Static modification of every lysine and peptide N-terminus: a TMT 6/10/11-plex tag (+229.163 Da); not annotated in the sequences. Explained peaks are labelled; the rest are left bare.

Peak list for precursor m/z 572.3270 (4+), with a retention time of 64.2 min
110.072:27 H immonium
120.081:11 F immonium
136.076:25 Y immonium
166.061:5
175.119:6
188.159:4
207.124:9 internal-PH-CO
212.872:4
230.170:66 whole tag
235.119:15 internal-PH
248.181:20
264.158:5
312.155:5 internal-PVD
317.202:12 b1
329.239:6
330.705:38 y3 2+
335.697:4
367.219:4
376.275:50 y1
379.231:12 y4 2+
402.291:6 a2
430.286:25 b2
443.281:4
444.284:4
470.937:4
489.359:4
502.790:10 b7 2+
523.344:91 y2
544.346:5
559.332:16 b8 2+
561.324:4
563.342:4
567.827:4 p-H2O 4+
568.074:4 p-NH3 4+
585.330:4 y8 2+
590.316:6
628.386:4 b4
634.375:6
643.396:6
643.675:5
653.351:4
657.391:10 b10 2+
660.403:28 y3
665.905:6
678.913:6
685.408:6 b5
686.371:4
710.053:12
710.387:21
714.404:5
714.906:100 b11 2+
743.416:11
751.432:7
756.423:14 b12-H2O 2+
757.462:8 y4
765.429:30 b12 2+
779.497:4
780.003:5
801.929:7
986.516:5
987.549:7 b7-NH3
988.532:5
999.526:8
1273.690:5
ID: SLPTGYRLPVDTPHFK
Assignment confidence: 99%
Modifications: only the fixed ones
Molecular formula: C101[13C]8H170N24[15N]2O27
Mass error: -6.5 ppm
Share of listed intensity explained: 74%
Species: Equus caballus
Order not fixed by the main ion series: P3-T4, Y6-R7, P9-V10

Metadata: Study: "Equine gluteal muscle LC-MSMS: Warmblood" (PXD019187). Sample species: Equus caballus. Sample conditions: strain: Warmblood; material: gluteus medius muscle; mixed groups: myofibrillar myopathy and control horses in one TMT10 set; extract: RIPA buffer protein extract, tryptic peptides. Enzyme used for proteolysis: trypsin. The peptides were measured on Q Exactive HF.